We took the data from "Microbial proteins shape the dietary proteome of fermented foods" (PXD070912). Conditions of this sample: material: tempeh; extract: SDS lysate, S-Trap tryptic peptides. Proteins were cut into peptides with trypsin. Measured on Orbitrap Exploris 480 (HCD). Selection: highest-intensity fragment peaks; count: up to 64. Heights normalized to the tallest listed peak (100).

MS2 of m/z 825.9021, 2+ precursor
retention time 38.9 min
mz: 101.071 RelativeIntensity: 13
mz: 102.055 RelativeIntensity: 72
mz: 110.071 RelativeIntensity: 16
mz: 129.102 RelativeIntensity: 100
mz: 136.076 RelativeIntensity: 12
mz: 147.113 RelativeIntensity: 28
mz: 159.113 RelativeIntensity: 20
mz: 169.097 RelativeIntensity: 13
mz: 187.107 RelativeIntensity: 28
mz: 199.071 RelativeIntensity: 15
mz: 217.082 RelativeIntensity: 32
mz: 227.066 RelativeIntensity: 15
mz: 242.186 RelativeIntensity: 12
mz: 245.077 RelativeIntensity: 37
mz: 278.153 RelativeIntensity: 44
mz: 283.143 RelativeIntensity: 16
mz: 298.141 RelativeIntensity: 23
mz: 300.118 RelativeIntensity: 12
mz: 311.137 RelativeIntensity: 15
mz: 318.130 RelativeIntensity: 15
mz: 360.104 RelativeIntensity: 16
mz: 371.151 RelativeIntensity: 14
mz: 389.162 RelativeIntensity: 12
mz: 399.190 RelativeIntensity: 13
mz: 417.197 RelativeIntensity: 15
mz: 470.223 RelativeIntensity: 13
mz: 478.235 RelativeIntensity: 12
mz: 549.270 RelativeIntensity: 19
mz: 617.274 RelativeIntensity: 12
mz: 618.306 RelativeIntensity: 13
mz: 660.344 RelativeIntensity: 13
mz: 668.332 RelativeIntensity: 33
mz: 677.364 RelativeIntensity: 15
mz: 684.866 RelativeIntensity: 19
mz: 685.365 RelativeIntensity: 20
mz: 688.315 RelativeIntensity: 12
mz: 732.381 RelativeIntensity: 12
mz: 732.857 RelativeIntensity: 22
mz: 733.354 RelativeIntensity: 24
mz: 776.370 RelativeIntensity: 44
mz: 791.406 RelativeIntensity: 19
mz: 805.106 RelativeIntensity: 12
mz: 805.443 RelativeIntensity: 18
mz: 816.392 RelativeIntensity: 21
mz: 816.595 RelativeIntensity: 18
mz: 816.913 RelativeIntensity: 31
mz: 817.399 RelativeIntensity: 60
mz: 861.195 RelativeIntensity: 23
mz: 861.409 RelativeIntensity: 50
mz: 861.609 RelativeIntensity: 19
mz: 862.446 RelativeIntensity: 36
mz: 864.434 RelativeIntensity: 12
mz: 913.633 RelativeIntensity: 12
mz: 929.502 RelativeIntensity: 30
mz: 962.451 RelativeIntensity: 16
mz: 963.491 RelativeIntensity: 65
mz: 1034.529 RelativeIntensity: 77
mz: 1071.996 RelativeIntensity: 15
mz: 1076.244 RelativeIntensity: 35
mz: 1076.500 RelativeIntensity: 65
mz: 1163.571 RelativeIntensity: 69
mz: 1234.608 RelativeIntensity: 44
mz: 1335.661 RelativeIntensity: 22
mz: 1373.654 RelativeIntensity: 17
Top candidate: VSETAEATANKAAEMK
Posterior probability: 0.99
Modified residues: none
Calculated monoisotopic mass: 1649.7931 Da
Mass error: -2.1 ppm
Order not shown by the fragments: A13-E14
Fragment ions:
147.113 y1
278.153 y2
478.235 y4
549.270 y5
677.364 y6
791.406 y7
862.446 y8
963.491 y9
1034.529 y10
1163.571 y11
1234.608 y12
1335.661 y13
668.332 y13++
732.857 y14++
776.370 y15++
187.107 b2
417.197 b4
617.274 b6
688.315 b7
1373.654 b14
129.102 y1-H2O
660.344 y6-NH3
169.097 b2-H2O
298.141 b3-H2O
399.190 b4-H2O
470.223 b5-H2O
159.113 a2
199.071 int SE-H2O
217.082 int SE
300.118 int SET-H2O
318.130 int SET
102.055 Imm-E
733.354 y14++ isotope